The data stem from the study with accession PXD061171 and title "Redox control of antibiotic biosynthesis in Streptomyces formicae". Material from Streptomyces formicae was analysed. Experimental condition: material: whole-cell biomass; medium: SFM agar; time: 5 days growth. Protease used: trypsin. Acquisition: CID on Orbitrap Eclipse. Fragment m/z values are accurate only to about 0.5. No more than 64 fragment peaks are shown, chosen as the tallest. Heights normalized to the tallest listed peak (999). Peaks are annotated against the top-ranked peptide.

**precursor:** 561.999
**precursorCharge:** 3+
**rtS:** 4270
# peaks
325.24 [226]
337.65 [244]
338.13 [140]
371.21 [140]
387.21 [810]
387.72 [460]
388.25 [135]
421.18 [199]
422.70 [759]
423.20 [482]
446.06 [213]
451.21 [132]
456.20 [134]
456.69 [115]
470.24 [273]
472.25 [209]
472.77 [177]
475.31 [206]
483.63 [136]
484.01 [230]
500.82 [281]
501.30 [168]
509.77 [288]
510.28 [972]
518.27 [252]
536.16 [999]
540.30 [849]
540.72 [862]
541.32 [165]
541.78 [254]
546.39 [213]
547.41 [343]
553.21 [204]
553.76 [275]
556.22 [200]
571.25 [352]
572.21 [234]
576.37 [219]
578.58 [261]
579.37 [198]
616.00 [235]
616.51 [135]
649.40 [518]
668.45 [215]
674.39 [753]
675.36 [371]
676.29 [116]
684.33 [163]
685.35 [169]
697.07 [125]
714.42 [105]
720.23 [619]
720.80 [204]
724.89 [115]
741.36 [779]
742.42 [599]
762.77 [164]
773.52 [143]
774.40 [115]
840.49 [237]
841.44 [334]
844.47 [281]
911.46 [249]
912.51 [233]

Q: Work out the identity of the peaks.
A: {"371.21": "y7++", "421.18": "y8++", "456.20": "y9++", "470.24": "y4", "472.25": "b7++", "475.31": "b2", "500.82": "b8++", "546.39": "b3", "553.21": "y5-H2O", "556.22": "precursor-H2O+++", "571.25": "y5", "674.39": "b4", "675.36": "b4 M+1", "684.33": "y6", "720.23": "b12++", "741.36": "y7", "773.52": "b5", "840.49": "y8", "844.47": "b6", "911.46": "y9"}

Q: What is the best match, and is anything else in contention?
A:
* (+304.21)-GLAQVAVGLTHSAR	99%

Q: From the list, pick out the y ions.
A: y4, y5, y6, y7, y8 and y9.